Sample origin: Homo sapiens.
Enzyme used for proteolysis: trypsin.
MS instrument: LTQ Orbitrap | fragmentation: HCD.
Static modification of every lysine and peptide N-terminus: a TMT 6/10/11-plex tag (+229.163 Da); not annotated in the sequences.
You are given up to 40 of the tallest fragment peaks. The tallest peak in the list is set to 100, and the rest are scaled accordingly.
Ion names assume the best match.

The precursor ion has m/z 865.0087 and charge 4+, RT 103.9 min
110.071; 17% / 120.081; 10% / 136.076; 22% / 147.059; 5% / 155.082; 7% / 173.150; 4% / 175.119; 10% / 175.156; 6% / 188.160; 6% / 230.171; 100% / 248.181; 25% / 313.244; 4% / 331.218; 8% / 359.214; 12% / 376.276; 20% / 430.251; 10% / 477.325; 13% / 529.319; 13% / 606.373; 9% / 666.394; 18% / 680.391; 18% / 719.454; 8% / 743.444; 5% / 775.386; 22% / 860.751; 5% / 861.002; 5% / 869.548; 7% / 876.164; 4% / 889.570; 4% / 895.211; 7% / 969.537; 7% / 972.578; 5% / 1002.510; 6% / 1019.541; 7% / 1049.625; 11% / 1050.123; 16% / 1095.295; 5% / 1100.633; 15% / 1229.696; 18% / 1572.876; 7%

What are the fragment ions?
376.276 (y1), 477.325 (y2), 606.373 (y3), 719.454 (y4), 889.570 (y6), 1229.696 (y9), 972.578 (y13++), 1049.625 (y15++), 359.214 (b1), 430.251 (b2), 529.319 (b3), 775.386 (b5), 1002.510 (b7), 680.391 (b8++), 743.444 (b14+++), 331.218 (a1), 860.751 (precursor-NH3++++), 869.548 (internal PGPLFK), 120.081 (F immonium), 230.171 (tag ion), 861.002 (precursor-NH3++++ 13C), 1050.123 (y15++ 13C)

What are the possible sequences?
* EAVMDINKPGPLFKPENGLLETK - confident

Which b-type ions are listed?
b1, b2, b3, b5, b7, b8 and b14.

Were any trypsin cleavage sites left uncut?
Count: 0.

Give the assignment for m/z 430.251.
Peak at m/z 430.251, assigned b2: the first 2 residues (EA), charge 1+.